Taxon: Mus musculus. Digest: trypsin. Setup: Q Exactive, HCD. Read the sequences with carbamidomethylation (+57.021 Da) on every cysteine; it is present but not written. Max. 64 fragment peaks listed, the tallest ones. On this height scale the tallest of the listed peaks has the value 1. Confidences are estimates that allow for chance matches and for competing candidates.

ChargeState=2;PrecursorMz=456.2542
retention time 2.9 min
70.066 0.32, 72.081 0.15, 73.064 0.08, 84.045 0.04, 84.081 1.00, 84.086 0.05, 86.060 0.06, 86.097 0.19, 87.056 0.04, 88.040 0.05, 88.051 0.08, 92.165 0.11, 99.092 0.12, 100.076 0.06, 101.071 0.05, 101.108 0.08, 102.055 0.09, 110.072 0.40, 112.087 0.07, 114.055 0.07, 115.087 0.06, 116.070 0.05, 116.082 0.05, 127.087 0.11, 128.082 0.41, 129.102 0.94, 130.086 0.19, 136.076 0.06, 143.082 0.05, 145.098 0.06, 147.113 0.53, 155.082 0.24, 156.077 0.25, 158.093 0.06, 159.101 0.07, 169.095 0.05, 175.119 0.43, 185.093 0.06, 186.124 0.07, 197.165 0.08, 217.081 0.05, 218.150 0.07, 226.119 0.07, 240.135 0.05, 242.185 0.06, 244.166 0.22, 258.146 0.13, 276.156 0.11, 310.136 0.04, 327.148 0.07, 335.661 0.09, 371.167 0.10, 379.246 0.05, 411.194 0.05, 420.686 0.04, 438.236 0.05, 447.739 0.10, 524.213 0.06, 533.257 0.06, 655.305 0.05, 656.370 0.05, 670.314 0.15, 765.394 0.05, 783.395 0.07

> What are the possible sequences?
{"KLHQEEK": "98%"}

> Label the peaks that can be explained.
84.081 immonium K-17, 129.102 y1-18, 147.113 y1, 110.072 immonium H, 86.097 immonium L/I, 130.086 y1-17, 670.314 y5, 258.146 y2-18, 276.156 y2, 447.739 parent-17(2+), 102.055 immonium E, 335.661 y5(2+), 101.108 a1, 783.395 y6, 327.148 y5-17(2+), 524.213 int(HQEE), 533.257 y4, 242.185 b2, 101.071 immonium Q, 379.246 b3, 765.394 b6, 84.045 immonium E-18

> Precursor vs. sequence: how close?
We calculate m/z 456.2509, so the error is +7.3 ppm.

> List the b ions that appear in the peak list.
b2, b3 and b6.